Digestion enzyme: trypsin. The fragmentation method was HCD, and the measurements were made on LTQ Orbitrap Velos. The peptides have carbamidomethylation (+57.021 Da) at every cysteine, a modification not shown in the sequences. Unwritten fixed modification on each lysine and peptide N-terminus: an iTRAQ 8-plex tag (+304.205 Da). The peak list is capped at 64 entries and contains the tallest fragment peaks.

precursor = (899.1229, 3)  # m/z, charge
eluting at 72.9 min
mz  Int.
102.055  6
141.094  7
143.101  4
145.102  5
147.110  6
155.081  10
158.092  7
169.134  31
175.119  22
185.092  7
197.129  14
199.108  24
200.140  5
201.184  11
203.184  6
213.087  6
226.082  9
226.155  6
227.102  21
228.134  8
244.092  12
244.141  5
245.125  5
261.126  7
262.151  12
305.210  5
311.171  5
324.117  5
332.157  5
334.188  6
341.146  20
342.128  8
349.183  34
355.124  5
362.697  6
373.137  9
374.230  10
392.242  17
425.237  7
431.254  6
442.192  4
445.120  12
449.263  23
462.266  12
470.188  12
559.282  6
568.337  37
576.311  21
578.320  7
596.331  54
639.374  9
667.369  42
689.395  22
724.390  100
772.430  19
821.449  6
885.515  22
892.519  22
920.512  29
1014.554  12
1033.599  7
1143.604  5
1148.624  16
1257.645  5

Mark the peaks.
y1 = 175.119 | y2 = 262.151 | y3 = 349.183 | y4 = 462.266 | y5 = 576.311 | y6 = 689.395 | b1 = 392.242 | b2 = 449.263 | b3 = 596.331 | b4 = 667.369 | b5 = 724.390 | b6 = 821.449 | b7 = 920.512 | b8 = 1033.599 | b9 = 1148.624 | y1-NH3 = 158.092 | y2-H2O = 244.141 | y2-NH3 = 245.125 | y3-NH3 = 332.157 | y5-NH3 = 559.282 | y7-CH4SO = 772.430 | y8-CH4SO = 885.515 | y9-CH4SO = 1014.554 | y10-CH4SO = 1143.604 | y11-CH4SO = 1257.645 | b2-H2O = 431.254 | b3-H2O = 578.320 | a3 = 568.337 | a4 = 639.374 | a7 = 892.519 | int. GP = 155.081 | int. PV-CO = 169.134 | int. DP-CO = 185.092 | int. PV = 197.129 | int. PE-CO = 199.108 | int. LN-CO = 200.140 | int. DP = 213.087 | int. EN-H2O = 226.082 | int. PE = 227.102 | int. LN = 228.134 | int. EN = 244.092 | int. LM[+15.9949] = 261.126 | int. DPE-H2O = 324.117 | int. PEN = 341.146 | int. DPE = 342.128 | int. ENE-H2O = 355.124 | int. ENE = 373.137 | int. PVID = 425.237 | int. PENE = 470.188 | immonium E = 102.055 | tag ion = 305.210

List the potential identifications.
SGFAGPVIDPENEELM[+15.9949]LNISSR (99%)

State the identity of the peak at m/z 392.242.
The identity of the m/z 392.242 peak is b1: the first residue (S), charge 1+.

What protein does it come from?
A-kinase anchoring protein 9 (Akap9, A0A0G2K548, Rattus norvegicus), residues 1780 to 1801.